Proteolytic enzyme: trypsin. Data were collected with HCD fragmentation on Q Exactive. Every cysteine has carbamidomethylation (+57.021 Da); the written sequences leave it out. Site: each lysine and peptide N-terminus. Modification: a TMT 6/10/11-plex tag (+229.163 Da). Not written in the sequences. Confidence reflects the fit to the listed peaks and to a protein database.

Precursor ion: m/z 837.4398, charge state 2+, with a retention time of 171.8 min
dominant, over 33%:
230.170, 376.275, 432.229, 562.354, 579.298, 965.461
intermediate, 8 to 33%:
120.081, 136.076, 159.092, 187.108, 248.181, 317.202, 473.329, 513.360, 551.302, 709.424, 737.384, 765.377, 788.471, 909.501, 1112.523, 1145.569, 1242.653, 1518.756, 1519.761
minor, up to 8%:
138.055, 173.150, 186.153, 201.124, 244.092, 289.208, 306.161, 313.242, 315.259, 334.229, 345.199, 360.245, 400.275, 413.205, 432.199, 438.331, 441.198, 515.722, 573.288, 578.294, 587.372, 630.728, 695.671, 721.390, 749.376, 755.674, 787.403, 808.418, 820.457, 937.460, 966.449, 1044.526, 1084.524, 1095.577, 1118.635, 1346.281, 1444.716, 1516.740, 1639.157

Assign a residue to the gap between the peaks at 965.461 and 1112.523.
Between the peaks lies a gap of 147.062, matching phenylalanine (F), for which the residue mass is 147.068.

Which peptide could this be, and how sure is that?
SDFWAEFWK (prob. 0.99)

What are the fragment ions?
{"120.081": "Imm-F", "159.092": "Imm-W", "230.170": "whole tag", "289.208": "a_1", "317.202": "b_1", "376.275": "y_1", "432.229": "b_2", "551.302": "a_3", "562.354": "y_2", "579.298": "b_3", "709.424": "y_3", "737.384": "a_4", "765.377": "b_4", "820.457": "y_4-H2O", "909.501": "y_5", "937.460": "a_6", "965.461": "b_6", "1084.524": "a_7", "1095.577": "y_6", "1112.523": "b_7", "1242.653": "y_7"}

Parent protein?
Acetoacetyl-CoA synthetase (AACS, Q86V21), residues 59 to 67.

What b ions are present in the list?
b1, b2, b3, b4, b6 and b7.

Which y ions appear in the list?
y1, y2, y3, y5, y6 and y7.

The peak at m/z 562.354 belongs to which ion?
m/z 562.354 = y_2; the last 2 residues (WK), charge 1+.